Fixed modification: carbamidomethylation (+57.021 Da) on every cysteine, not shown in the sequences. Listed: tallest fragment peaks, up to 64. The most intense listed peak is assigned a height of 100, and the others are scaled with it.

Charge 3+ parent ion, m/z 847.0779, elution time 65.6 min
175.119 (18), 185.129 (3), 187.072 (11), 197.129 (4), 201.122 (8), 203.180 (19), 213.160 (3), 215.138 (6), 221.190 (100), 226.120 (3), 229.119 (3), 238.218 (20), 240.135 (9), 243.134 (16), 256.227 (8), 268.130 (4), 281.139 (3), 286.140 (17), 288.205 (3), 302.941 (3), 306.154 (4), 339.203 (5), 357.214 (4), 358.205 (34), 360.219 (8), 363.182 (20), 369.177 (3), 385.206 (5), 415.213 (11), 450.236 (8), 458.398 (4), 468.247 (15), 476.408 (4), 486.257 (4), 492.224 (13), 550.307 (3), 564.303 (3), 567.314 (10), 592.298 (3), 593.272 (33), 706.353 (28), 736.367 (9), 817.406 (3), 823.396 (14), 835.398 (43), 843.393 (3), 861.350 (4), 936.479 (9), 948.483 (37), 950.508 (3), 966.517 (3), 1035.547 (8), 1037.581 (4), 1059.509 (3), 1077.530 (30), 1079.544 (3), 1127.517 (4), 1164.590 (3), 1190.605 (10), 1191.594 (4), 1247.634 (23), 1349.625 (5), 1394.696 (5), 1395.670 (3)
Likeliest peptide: EGVVTVEESNTFGLELELTEGMR
Match probability: 0.99
Modifications: none | Chemical formula: C108H175N27O41S | Precursor error: -1.6 ppm | Share of listed intensity explained: 53% | Bond coverage: 15 of 22 | Measured neutral mass: 2538.212 Da | Order taken from the database: E1-G2, V6-T11, G21-M22
Annotated peaks: 175.119 = y1, 187.072 = b2, 197.129 = internal LT-18, 201.122 = internal VT, 215.138 = internal LT, 229.119 = internal VE, 243.134 = internal LE, 268.130 = b3-18, 286.140 = b3, 357.214 = a4, 363.182 = y3, 385.206 = b4, 468.247 = b5-18, 486.257 = b5, 492.224 = y4, 567.314 = b6-18, 593.272 = y5, 706.353 = y6, 835.398 = y7, 948.483 = y8, 1059.509 = y9-18, 1077.530 = y9, 1127.517 = b11-18, 1190.605 = y10, 1247.634 = y11, 1349.625 = b13, 1394.696 = y12

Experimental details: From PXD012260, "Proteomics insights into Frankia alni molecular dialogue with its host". The sample was prepared from Frankia alni ACN14a. Sample conditions: strain: ACN14a. Proteolytic enzyme: trypsin. Acquisition instrument: Q Exactive.